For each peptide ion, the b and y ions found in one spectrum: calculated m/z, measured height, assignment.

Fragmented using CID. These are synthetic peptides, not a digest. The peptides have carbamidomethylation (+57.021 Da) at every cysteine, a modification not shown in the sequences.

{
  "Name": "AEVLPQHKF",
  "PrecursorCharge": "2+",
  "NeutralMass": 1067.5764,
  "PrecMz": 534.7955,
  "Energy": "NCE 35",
  "peaks": [[656.352,100,"y5"],[300.155,52,"b3"],[434.756,32,"y7++"],[201.087,31,"b2"],[769.436,26,"y6"],[385.221,16,"y6++"],[413.239,13,"b4"],[868.504,13,"y7"],[294.181,9,"y2"],[328.679,9,"y5++"],[775.410,9,"b7"],[431.240,8,"y3"],[638.351,6,"b6"],[452.256,5,"b8++"],[499.277,4,"y8++"],[903.505,2,"b8"],[559.299,1,"y4"]]
}

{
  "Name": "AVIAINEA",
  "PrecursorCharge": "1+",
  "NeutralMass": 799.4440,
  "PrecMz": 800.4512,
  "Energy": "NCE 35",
  "peaks": [[711.404,100,"b7"],[468.318,39,"b5"],[355.234,29,"b4"],[582.361,16,"b6"],[630.346,15,"y6"],[517.262,13,"y5"],[446.225,8,"y4"],[284.197,7,"b3"],[333.140,4,"y3"]]
}

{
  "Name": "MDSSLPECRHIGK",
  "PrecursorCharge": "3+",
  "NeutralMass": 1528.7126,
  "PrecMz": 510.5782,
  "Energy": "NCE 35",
  "peaks": [[642.330,100,"y11++"],[699.843,89,"y12++"],[498.756,52,"y8++"],[247.075,13,"b2"],[555.298,11,"y9++"],[598.814,8,"y10++"],[385.708,7,"y6++"],[692.311,5,"b12++"],[334.107,2,"b3"],[534.223,1,"b5"]]
}

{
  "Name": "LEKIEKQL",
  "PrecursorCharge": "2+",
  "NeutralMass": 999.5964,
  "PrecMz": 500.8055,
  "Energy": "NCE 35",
  "peaks": [[435.258,100,"b7++"],[379.742,86,"y6++"],[444.263,49,"y7++"],[741.451,46,"b6"],[758.477,40,"y6"],[243.134,38,"b2"],[630.382,37,"y5"],[484.313,30,"b4"],[371.229,28,"b3"],[613.356,23,"b5"],[517.298,19,"y4"],[388.255,18,"y3"],[260.160,11,"y2"],[869.509,7,"b7"],[887.520,6,"y7"],[315.695,1,"y5++"]]
}

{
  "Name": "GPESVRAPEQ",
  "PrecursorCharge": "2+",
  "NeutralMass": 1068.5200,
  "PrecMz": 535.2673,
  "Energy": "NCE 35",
  "peaks": [[697.363,100,"b7"],[600.310,99,"y5"],[373.172,67,"y3"],[923.458,66,"b9"],[786.410,65,"y7"],[626.326,55,"b6"],[444.209,50,"y4"],[699.378,50,"y6"],[470.225,26,"b5"],[284.124,18,"b3"],[915.453,15,"y8"],[462.233,14,"b9++"],[371.156,12,"b4"],[506.757,11,"y9++"],[397.711,6,"b8++"],[794.416,6,"b8"],[155.081,5,"b2"],[458.230,4,"y8++"],[393.709,1,"y7++"]]
}

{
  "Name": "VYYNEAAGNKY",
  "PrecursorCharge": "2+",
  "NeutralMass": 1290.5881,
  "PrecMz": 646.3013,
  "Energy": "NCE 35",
  "peaks": [[1029.464,100,"y9"],[555.764,93,"b10++"],[426.202,83,"b3"],[623.315,58,"y6"],[552.278,41,"y5"],[481.241,36,"y4"],[866.400,36,"y8"],[263.139,31,"b2"],[811.362,26,"b7"],[515.235,25,"y9++"],[1110.521,23,"b10"],[740.325,22,"b6"],[982.427,21,"b9"],[669.288,19,"b5"],[310.176,15,"y2"],[596.767,15,"y10++"],[752.357,13,"y7"],[540.245,12,"b4"],[868.384,8,"b8"],[424.219,7,"y3"],[1192.527,4,"y10"],[182.081,3,"y1"],[433.704,1,"y8++"]]
}